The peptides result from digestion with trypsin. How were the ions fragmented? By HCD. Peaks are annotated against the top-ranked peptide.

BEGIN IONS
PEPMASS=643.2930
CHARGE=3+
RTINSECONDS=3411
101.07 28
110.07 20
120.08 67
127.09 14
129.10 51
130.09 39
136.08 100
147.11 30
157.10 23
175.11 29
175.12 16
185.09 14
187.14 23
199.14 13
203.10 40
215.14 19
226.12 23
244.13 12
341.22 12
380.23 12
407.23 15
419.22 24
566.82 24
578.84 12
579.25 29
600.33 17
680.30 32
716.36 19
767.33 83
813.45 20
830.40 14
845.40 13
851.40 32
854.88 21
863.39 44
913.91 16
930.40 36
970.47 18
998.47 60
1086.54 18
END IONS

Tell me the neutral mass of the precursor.
Computed: 1926.857 Da. Method: (m/z − 1.00728) × 3.

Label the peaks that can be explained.
147.11 y1, 419.22 y4, 579.25 y5, 680.30 y6, 767.33 y7, 930.40 y8, 863.39 y14^2+, 913.91 y15^2+, 203.10 b2, 851.40 b7, 998.47 b8, 129.10 y1-18, 130.09 y1-17, 854.88 y14-17^2+, 185.09 b2-18, 175.11 a2, 970.47 a8, 101.07 imm. Q, 120.08 imm. F, 136.08 imm. Y

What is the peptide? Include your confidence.
TTQNRYSFYSTC[Carbamidomethyl]SGQK
P(correct): 99%

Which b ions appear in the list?
b2, b7 and b8.

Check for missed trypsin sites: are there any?
The enzyme failed to cut after R5, giving a count of 1.